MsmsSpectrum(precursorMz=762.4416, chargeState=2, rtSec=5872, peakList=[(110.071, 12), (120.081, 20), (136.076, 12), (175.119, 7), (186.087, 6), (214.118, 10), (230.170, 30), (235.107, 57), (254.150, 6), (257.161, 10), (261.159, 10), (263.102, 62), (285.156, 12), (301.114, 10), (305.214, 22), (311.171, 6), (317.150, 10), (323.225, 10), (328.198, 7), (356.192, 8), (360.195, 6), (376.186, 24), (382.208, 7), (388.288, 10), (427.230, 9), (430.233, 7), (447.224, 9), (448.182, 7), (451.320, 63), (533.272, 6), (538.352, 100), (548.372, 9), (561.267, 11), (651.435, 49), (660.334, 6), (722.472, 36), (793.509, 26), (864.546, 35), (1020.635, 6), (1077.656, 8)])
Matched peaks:
ion	m/z
imm(F)	120.08
int. AGG	186.09
int. GGV	214.12
a(2)	235.11
int. FL	261.16
b(2)	263.10
int. AGGV	285.16
intact tag	305.21
b(3)	376.19
b(4)	447.22
y(1)	451.32
a(6)	533.27
y(2)	538.35
b(6)	561.27
y(3)	651.44
b(7)	660.33
y(4)	722.47
y(5)	793.51
y(6)	864.55
y(8)	1020.64
y(9)	1077.66
Possible identities:
- DFLAGGVAAAISK(tmtpro) (prob. 0.99)
Theoretical neutral mass: 1522.8680 Da
Error: +0.4 ppm
Explained intensity: 76%
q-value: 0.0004
Order taken from the database: D1-F2

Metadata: The sample derives from Mus musculus. Conditions of this sample: material: chondrocytes; extract: total protein (unenriched); fraction: 06. The proteins were cleaved with trypsin. Run on Orbitrap Fusion Lumos.